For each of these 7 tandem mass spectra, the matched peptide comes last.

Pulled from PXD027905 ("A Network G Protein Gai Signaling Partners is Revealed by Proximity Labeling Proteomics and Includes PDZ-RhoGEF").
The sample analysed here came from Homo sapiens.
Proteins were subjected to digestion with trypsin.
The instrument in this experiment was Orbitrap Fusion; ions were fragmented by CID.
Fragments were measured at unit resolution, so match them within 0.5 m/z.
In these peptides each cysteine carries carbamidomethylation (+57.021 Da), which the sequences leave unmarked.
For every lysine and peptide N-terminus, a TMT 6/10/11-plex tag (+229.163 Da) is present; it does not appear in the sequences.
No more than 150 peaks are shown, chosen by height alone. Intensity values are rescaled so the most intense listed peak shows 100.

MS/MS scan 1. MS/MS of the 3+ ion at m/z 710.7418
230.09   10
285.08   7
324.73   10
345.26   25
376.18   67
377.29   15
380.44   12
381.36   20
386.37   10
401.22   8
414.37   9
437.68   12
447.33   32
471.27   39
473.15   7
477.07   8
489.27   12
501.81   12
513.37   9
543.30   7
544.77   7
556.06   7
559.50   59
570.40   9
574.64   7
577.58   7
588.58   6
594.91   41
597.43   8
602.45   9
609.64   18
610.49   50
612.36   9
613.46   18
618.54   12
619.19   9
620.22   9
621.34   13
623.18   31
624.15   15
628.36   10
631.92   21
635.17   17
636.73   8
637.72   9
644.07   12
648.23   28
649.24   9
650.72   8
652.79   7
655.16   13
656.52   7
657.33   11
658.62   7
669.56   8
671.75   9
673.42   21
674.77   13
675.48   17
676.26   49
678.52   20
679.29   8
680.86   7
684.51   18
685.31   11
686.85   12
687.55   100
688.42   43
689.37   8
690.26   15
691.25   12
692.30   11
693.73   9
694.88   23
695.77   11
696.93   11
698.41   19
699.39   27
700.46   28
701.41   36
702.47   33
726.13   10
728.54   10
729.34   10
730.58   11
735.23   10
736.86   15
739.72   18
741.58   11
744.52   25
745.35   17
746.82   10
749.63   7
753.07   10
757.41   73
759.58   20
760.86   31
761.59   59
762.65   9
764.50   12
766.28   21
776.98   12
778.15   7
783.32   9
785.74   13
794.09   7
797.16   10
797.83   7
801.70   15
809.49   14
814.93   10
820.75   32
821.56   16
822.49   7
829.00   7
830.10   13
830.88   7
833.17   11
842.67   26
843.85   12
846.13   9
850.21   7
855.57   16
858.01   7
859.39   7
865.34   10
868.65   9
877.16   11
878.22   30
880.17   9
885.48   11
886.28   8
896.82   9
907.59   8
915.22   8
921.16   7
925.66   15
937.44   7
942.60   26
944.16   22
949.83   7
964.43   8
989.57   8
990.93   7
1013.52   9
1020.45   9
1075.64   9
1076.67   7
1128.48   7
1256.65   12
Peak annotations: 376.18 is y1 +K | 447.33 is y2 +A | 610.49 is y3 +Y | 757.41 is y4 +F | 885.48 is y5 +Q | 942.60 is y6 +G | 1013.52 is y7 +A | 1128.48 is y8 +D | 1256.65 is y9 +Q | 414.37 is b2 +AL | 761.59 is b5 +PHL | 501.81 is b7++ +IQ | 559.50 is b8++ +D | 594.91 is b9++ +A | 623.18 is b10++ +G | 687.55 is b11++ +Q | 760.86 is b12++ +F | 842.67 is b13++ +Y | 878.22 is b14++ +A | 386.37 is a2 | 377.29 is y1 M+1 | 762.65 is b5 M+1
Rank 1: ALPHLIQDAGQFYAK
Match probability: 0.99
Precursor error: -0.2 ppm
Intensity explained: 30%
Backbone bonds with an ion: 11 of 14
Neutral mass: 2129.204 Da

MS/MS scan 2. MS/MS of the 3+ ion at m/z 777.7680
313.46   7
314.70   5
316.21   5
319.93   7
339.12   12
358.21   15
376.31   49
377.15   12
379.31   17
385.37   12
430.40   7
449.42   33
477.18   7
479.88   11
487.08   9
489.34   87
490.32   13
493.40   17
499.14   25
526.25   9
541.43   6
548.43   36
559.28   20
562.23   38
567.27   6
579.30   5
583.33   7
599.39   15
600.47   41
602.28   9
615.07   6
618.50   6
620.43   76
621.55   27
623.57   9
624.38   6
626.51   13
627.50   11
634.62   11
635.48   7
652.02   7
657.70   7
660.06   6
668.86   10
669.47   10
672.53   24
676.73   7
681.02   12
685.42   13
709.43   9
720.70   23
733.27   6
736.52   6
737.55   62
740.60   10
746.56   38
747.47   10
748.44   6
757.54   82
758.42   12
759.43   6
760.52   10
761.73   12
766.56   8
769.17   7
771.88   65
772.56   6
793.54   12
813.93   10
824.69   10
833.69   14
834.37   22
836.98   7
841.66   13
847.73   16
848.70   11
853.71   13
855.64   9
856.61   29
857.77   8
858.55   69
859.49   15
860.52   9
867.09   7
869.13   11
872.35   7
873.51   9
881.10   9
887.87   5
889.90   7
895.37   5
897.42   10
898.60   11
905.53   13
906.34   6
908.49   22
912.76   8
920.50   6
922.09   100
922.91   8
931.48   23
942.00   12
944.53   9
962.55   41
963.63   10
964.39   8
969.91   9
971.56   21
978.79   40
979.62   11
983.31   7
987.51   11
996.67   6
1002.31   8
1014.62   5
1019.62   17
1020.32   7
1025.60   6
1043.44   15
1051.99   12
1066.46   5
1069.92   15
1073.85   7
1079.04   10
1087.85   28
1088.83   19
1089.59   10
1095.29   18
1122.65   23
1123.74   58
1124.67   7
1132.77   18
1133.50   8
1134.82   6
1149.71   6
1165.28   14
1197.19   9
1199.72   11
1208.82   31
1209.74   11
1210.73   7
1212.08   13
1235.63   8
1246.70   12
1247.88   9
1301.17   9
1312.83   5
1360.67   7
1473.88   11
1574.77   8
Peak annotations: 376.31 is y1 +K | 489.34 is y2 +L | 620.43 is y3 +M | 757.54 is y4 +H | 379.31 is y4++ | 858.55 is y5 +T | 971.56 is y6 +L | 1199.72 is y8 +NN | 600.47 is y8++ | 1312.83 is y9 +I | 685.42 is y10++ +G | 793.54 is y12++ +SE | 867.09 is y13++ +F | 931.48 is y15++ +GA | 987.51 is y16++ +I | 599.39 is b4 | 746.56 is b5 +F | 962.55 is b7 +SE | 1019.62 is b8 +G | 1246.70 is b10 +IN | 1360.67 is b11 +N | 681.02 is b11++ | 1473.88 is b12 +L | 737.55 is b12++ | 1574.77 is b13 +T | 856.61 is b14++ +H | 922.09 is b15++ +M | 978.79 is b16++ +L | 944.53 is b7-H2O | 358.21 is b1 or y1-H2O | 771.88 is precursor-H2O+++ | 377.15 is y1 M+1 | 490.32 is y2 M+1 | 621.55 is y3 M+1 | 747.47 is b5 M+1 | 758.42 is y4 M+1 | 859.49 is y5 M+1 | 963.63 is b7 M+1 | 1247.88 is b10 M+1
Rank 1: QIGAFSEGINNLTHMLK
Match probability: 0.99
Precursor error: -0.0 ppm
Intensity explained: 47%
Backbone bonds with an ion: 14 of 16
Neutral mass: 2330.282 Da

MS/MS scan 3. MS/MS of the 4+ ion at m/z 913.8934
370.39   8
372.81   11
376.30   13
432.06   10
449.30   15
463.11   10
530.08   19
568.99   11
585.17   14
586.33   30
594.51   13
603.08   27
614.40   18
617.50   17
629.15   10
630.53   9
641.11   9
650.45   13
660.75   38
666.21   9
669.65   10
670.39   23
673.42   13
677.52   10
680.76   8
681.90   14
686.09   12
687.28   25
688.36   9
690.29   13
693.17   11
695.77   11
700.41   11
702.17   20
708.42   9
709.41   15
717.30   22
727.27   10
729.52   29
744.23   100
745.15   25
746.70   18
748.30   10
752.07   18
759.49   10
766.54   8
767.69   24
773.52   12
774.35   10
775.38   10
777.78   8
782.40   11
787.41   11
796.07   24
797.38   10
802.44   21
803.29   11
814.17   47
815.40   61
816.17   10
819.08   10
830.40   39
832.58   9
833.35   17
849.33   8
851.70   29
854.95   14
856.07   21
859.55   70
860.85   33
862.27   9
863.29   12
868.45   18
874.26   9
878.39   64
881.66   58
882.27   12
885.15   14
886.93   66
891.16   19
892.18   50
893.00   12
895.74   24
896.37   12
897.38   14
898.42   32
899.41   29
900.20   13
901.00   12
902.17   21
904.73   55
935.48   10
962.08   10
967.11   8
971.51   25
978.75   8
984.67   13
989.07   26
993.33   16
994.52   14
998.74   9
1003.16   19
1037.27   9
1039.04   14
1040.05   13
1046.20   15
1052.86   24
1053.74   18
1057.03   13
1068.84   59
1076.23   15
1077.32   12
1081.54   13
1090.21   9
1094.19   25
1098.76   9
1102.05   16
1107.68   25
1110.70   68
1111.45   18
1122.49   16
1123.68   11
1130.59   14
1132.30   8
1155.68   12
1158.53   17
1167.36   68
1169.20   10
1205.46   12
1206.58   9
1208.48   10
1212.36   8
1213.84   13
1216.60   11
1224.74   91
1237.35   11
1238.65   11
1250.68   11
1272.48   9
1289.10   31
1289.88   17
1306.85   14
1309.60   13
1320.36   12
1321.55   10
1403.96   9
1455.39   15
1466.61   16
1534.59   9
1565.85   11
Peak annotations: 449.30 is y3 +NCR | 586.33 is y4 +H | 687.28 is y5 +T | 744.23 is y6 +G | 815.40 is y7 +A | 1205.46 is y10 +ECT | 1320.36 is y11 +D | 660.75 is y11++ | 1094.19 is y18++ | 773.52 is b5 | 830.40 is b6 +G | 1122.49 is b8 +YE | 1250.68 is b9 +Q | 1466.61 is b11 +SE | 859.55 is b13++ +HN | 989.07 is b15++ +VC | 1110.70 is b17++ +QD | 1167.36 is b18++ +I | 1224.74 is b19++ +D | 1289.10 is b20++ +E | 1455.39 is b23++ +CTA | 1068.84 is b26+++ +GTH | 688.36 is y5 M+1 | 745.15 is y6 M+1 | 1123.68 is b8 M+1 | 1206.58 is y10 M+1 | 1321.55 is y11 M+1
Rank 1: IQCAAGYEQSEHNVCQDIDECTAGTHNCR
Match probability: 0.99
Precursor error: +1.3 ppm
Intensity explained: 31%
Backbone bonds with an ion: 16 of 28
Neutral mass: 3651.544 Da

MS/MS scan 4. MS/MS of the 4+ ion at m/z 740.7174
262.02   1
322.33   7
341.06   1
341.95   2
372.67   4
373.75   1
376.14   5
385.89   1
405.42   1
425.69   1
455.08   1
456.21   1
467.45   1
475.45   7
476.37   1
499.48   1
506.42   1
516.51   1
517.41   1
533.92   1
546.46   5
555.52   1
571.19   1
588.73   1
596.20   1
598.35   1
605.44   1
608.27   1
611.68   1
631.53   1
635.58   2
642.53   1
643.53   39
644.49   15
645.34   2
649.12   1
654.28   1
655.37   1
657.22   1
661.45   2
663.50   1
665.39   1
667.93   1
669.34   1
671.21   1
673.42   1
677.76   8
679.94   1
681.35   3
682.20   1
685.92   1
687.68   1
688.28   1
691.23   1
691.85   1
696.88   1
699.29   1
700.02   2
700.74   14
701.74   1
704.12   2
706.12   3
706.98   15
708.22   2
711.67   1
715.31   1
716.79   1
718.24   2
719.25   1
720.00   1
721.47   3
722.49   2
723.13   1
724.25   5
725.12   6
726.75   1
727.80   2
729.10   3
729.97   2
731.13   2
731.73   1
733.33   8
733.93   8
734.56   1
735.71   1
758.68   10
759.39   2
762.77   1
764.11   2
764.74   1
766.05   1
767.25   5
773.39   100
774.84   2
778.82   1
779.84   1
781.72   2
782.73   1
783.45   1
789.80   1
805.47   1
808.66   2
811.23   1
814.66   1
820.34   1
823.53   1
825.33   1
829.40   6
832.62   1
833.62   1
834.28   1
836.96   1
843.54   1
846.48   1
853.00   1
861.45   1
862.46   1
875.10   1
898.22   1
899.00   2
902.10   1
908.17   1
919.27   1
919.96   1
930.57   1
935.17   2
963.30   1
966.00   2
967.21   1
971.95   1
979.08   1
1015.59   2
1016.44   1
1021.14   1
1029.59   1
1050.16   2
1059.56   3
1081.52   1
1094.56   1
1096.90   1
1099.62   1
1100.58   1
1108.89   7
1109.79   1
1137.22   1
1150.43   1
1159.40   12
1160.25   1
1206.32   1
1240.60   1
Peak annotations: 475.45 is y2 +VK | 546.46 is y3 +A | 643.53 is y4 +P | 322.33 is y4++ | 733.33 is y13++ | 1059.56 is b14++ | 1108.89 is b15++ +V | 1159.40 is b16++ +T | 773.39 is b16+++ | 724.25 is y13-H2O++ | 700.74 is b14-H2O+++ | 677.76 is b13+++ or y16-NH3+++ | 733.93 is b15-H2O+++ or b15-NH3+++ | 476.37 is y2 M+1 | 644.49 is y4 M+1
Rank 1: TQKPPQKPAPAVVSVTPAVK
Match probability: 0.99
Precursor error: -0.0 ppm
Intensity explained: 57%
Backbone bonds with an ion: 6 of 19
Neutral mass: 2958.840 Da

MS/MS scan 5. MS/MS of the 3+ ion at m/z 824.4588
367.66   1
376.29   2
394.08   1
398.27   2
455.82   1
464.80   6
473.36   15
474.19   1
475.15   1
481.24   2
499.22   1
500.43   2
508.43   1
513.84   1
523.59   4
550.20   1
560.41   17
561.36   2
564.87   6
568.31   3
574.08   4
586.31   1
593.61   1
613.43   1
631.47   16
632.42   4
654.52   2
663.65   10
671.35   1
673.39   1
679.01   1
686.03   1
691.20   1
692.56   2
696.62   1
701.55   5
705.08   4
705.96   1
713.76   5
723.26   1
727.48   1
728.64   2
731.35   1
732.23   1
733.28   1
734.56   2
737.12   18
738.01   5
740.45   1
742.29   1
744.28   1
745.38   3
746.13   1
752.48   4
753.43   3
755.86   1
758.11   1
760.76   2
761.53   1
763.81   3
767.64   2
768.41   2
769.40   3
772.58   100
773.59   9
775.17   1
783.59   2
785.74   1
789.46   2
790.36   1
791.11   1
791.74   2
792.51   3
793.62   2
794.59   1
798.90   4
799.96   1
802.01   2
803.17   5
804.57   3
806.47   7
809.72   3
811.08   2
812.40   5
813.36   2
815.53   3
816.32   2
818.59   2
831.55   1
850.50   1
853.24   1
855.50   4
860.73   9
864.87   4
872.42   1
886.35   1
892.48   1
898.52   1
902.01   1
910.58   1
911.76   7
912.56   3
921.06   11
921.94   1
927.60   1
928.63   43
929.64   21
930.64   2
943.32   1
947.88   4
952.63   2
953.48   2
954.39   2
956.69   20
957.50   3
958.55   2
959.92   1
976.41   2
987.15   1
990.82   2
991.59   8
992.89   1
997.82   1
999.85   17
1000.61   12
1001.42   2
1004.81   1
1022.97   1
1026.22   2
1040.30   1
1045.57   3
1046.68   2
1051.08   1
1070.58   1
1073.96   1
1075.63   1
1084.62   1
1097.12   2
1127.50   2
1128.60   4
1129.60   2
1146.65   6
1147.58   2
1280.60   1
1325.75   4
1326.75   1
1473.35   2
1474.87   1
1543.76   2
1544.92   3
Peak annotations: 376.29 is y1 +K | 473.36 is y2 +P | 560.41 is y3 +S | 631.47 is y4 +A | 928.63 is y7 +PSL | 500.43 is y8++ +A | 1325.75 is y12 | 663.65 is y12++ | 860.73 is y16++ | 568.31 is b3 +NHS | 752.48 is b5 +PS | 1045.57 is b8 +PPV | 1146.65 is b9 +T | 701.55 is b12++ +PTG | 737.12 is b13++ +A | 1543.76 is b14 +A | 772.58 is b14++ | 921.06 is b17++ +PSL | 956.69 is b18++ +A | 1128.60 is b9-H2O | 999.85 is b19++ or y8 | 474.19 is y2 M+1 | 561.36 is y3 M+1 | 632.42 is y4 M+1 | 929.64 is y7 M+1 | 1046.68 is b8 M+1 | 1129.60 is b9-H2O M+1 | 1147.58 is b9 M+1 | 1326.75 is y12 M+1 | 1544.92 is b14 M+1
Rank 1: NHSPSPPVTPTGAAPSLASPK
Match probability: 0.99
Precursor error: -1.6 ppm
Intensity explained: 57%
Backbone bonds with an ion: 11 of 20
Neutral mass: 2470.355 Da

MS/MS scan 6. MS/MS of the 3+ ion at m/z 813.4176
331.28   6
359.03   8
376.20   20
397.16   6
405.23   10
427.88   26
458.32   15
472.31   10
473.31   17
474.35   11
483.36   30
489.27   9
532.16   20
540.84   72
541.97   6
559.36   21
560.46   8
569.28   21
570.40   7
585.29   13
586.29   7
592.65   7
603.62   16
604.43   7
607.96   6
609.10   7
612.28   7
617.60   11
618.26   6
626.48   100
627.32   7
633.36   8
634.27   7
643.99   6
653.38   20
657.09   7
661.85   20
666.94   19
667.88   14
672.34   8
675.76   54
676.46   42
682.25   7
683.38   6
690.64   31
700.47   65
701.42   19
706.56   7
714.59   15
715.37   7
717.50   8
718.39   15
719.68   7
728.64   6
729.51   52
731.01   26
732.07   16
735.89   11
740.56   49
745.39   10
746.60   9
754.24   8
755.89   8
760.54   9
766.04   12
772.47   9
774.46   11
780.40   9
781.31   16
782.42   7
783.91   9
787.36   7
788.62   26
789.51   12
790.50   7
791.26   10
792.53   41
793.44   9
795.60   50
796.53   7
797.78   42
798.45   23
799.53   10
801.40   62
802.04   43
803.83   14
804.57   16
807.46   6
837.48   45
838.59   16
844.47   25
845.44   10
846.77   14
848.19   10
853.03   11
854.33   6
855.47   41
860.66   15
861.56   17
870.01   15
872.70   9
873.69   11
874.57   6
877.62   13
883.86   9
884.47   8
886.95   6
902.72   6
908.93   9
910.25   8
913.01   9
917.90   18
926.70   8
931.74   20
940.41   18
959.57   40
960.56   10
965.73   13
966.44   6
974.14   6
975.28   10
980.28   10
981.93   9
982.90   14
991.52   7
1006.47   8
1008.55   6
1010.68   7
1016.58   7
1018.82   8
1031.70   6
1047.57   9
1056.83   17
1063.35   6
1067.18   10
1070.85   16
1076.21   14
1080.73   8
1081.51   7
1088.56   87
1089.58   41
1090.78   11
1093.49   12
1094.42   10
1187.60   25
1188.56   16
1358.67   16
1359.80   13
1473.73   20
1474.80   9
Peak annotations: 458.32 is y4 | 559.36 is y5 +T | 729.51 is y7 +GL | 844.47 is y8 +D | 959.57 is y9 +D | 1088.56 is y10 +E | 1187.60 is y11 +V | 1358.67 is y13 +GN | 1473.73 is y14 +D | 801.40 is y15++ +Q | 870.01 is y16++ +H | 472.31 is b2 +EI | 700.47 is b4 +LD | 837.48 is b5 +H | 483.36 is b6++ +Q | 540.84 is b7++ +D | 569.28 is b8++ +G | 626.48 is b9++ +N | 675.76 is b10++ +V | 740.56 is b11++ +E | 797.78 is b12++ +D | 855.47 is b13++ +D | 883.86 is b14++ +G | 940.41 is b15++ +L | 1076.21 is b18++ +TGL | 1067.18 is b18-H2O++ | 331.28 is a1 | 672.34 is y6 or a4 | 560.46 is y5 M+1 | 701.42 is b4 M+1 | 838.59 is b5 M+1 | 845.44 is y8 M+1 | 960.56 is y9 M+1 | 1089.58 is y10 M+1 | 1188.56 is y11 M+1 | 1359.80 is y13 M+1 | 1474.80 is y14 M+1
Rank 1: EILDHQDGNVEDDGLTGLLR
Match probability: 0.99
Precursor error: +0.9 ppm
Intensity explained: 45%
Backbone bonds with an ion: 15 of 19
Neutral mass: 2437.231 Da

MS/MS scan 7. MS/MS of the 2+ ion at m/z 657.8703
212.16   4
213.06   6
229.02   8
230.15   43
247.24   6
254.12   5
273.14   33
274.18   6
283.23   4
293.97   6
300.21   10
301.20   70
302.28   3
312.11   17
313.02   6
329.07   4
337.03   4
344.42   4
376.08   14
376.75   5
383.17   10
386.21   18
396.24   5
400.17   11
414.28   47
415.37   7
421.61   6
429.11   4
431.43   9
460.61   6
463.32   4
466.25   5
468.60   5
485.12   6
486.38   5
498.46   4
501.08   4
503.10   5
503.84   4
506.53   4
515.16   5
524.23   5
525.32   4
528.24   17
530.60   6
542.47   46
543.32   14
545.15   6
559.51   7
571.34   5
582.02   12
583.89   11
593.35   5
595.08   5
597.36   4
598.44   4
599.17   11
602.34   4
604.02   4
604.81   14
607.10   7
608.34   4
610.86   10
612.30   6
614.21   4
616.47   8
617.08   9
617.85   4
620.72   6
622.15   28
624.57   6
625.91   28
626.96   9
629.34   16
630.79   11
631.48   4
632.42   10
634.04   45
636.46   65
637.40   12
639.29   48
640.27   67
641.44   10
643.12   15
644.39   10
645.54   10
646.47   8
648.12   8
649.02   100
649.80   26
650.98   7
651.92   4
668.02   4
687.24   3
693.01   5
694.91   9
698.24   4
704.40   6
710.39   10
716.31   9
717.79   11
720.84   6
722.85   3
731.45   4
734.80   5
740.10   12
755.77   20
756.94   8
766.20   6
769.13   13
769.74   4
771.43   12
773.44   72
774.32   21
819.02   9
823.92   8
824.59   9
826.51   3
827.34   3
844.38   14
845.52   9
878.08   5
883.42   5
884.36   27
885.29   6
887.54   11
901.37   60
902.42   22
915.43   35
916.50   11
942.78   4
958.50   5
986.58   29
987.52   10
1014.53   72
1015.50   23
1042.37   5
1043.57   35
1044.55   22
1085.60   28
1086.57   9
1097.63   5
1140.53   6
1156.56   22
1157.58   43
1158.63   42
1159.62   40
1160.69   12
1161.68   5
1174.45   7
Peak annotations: 400.17 is y4 | 528.24 is y6 +GA | 629.34 is y7 +T | 716.31 is y8 +S | 773.44 is y9 +G | 901.37 is y10 +Q | 1014.53 is y11 +L | 301.20 is b1 +A | 414.28 is b2 +L | 542.47 is b3 +Q | 844.38 is b7 | 915.43 is b8 +A | 986.58 is b9 +A | 1043.57 is b10 +G | 1140.53 is b11 +P | 254.12 is y2-H2O | 383.17 is y4-NH3 | 612.30 is y7-NH3 | 883.42 is y10-H2O | 396.24 is b2-H2O | 826.51 is b7-H2O | 273.14 is a1 | 386.21 is a2 | 571.34 is a4 | 887.54 is a8 | 649.02 is precursor-H2O++ | 415.37 is b2 M+1 | 543.32 is b3 M+1 | 774.32 is y9 M+1 | 845.52 is b7 M+1 | 902.42 is y10 M+1 | 916.50 is b8 M+1 | 987.52 is b9 M+1 | 1015.50 is y11 M+1 | 1044.55 is b10 M+1
Rank 1: ALQGSTGAAGPR
Match probability: 0.99
Precursor error: +0.5 ppm
Intensity explained: 41%
Backbone bonds with an ion: 11 of 11
Neutral mass: 1313.726 Da